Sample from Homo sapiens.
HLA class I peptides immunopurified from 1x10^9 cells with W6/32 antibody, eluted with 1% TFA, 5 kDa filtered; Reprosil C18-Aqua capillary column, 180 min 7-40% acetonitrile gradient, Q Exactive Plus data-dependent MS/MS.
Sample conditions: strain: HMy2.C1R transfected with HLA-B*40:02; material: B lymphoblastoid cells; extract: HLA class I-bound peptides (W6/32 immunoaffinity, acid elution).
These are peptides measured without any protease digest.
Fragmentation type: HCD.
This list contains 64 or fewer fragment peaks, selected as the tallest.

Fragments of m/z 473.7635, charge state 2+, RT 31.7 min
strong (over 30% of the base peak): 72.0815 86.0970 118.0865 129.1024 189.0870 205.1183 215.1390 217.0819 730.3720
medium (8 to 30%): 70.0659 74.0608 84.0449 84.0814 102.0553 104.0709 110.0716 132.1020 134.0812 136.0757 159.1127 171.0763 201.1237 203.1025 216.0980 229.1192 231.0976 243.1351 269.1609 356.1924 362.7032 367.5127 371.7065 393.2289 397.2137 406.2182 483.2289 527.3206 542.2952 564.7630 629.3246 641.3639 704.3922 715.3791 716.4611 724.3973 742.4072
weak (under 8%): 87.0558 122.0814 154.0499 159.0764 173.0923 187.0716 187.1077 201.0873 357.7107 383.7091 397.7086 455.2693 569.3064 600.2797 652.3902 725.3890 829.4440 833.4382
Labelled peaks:
m/z 72.0815: imm V
m/z 74.0608: imm T
m/z 84.0449: imm E-H2O
m/z 84.0814: imm K-NH3
m/z 86.0970: imm L/I
m/z 87.0558: imm N
m/z 102.0553: imm E
m/z 118.0865: y1
m/z 171.0763: TS-H2O internal
m/z 187.1077: y2-H2O
m/z 189.0870: TS internal
m/z 205.1183: y2
m/z 215.1390: a2
m/z 216.0980: NT internal
m/z 243.1351: b2
m/z 362.7032: b7-H2O 2+
m/z 371.7065: b7 2+
m/z 406.2182: b8-H2O 2+
m/z 527.3206: b5
m/z 641.3639: b6
m/z 704.3922: y7
m/z 724.3973: b7-H2O
m/z 725.3890: b7-NH3
m/z 742.4072: b7
m/z 829.4440: b8
m/z 833.4382: y8
Leading candidate: LEKGVNTSV (98%)
Calculated monoisotopic mass: 945.5131 Da
Intensity explained: 56%
Cleavages seen: 6 of 8
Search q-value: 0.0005
Organism: Homo sapiens
Precursor neutral mass: 945.512 Da
Residues whose order the peaks leave open: K3-V5